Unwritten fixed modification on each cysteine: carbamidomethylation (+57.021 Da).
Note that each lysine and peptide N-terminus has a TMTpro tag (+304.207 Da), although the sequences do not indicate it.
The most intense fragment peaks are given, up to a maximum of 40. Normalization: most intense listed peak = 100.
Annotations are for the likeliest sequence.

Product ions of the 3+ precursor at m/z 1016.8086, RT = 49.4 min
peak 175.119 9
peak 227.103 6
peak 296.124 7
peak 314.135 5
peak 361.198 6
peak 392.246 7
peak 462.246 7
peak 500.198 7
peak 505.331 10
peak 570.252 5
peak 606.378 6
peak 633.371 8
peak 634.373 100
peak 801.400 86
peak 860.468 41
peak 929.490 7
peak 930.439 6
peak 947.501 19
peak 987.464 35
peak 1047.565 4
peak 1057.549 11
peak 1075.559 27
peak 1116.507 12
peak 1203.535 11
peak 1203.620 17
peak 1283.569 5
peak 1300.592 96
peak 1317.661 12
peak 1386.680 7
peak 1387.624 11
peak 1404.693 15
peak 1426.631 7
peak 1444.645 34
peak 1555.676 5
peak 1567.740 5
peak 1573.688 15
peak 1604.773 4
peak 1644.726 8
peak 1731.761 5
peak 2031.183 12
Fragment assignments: 175.119 y1, 227.103 internal EP, 296.124 internal PES-H2O, 314.135 internal PES, 361.198 y2, 392.246 b1, 462.246 y3, 500.198 internal PSEGE, 505.331 b2, 570.252 internal PESQQ, 606.378 a3, 634.373 b3, 801.400 y6, 860.468 b5, 929.490 b6-H2O, 930.439 y7, 947.501 b6, 987.464 y8, 1047.565 a7, 1057.549 b7-H2O, 1075.559 b7, 1116.507 y9, 1203.535 y10, 1203.620 b8, 1283.569 y11-NH3, 1300.592 y11, 1317.661 b9, 1386.680 b10-H2O, 1387.624 y12, 1404.693 b10, 1426.631 y13-H2O, 1444.645 y13, 1555.676 y14-H2O, 1573.688 y14, 1604.773 b12, 1644.726 y15, 1731.761 y16
Candidate peptides: {"SLEPESQQNSAEGSPSEGEPNQTWR": 0.99}
Molecular formula: C120[13C]7H195N35[15N]2O50
Theoretical neutral mass: 3047.4029 Da
Explained intensity: 96%
Cleavages seen: 21 of 24
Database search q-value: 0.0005
Protein match: HID1 domain containing (Hid1, D4A0C3)
Species: Rattus norvegicus
Measured neutral mass: 3047.404 Da

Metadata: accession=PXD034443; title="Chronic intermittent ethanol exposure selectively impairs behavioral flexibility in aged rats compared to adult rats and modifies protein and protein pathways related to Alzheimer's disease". Taxon: Rattus norvegicus. Peptides were produced with trypsin as the protease. Data were collected on Q Exactive HF.